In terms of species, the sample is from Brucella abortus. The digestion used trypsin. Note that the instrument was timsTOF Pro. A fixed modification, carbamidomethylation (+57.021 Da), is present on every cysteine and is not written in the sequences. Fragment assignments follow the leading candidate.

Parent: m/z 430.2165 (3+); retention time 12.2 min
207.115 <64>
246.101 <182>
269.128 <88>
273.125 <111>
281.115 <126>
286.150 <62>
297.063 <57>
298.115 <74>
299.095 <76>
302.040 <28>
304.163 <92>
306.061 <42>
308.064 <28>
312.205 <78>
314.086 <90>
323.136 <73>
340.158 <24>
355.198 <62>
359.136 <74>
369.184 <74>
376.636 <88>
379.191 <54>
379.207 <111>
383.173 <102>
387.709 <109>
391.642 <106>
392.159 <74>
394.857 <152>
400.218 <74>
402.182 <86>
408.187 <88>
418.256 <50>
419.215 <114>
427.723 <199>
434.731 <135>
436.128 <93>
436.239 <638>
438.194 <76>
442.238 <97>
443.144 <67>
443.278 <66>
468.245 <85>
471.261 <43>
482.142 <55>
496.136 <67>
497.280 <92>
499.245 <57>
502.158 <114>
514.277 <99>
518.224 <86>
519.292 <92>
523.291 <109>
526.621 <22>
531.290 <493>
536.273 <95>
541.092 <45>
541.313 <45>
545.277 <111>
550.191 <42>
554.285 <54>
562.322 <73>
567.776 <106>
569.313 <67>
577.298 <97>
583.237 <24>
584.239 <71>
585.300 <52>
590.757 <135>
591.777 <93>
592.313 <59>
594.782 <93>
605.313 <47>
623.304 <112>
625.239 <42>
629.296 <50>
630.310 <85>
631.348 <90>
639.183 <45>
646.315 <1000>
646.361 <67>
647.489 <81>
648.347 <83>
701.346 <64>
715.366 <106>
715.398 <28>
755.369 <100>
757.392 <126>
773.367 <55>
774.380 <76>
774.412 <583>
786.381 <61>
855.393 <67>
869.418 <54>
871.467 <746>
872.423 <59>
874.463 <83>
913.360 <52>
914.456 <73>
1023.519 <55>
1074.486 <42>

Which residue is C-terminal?
Arginine [R].

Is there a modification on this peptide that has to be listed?
No modifications to list.

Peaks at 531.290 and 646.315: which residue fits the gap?
The residue matching the gap of 115.025 is aspartate (D), residue mass 115.027.

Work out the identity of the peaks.
y2 +ER = 304.163, y4 +NI = 531.290, y5 +D = 646.315, y6 +K = 774.412, y6^2 = 387.709, y7 +P = 871.467, y7^2 = 436.239, y9^2 +SM = 545.277, y2-H2O = 286.150, y3-NH3 = 400.218, y5-NH3 = 629.296, y6-NH3 = 757.392, y6-NH3^2 = 379.191, y7-NH3^2 = 427.723, y9-H2O^2 = 536.273, b3-H2O = 269.128, int. KDNI = 471.261

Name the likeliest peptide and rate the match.
1) AQSMPKDNIER	99%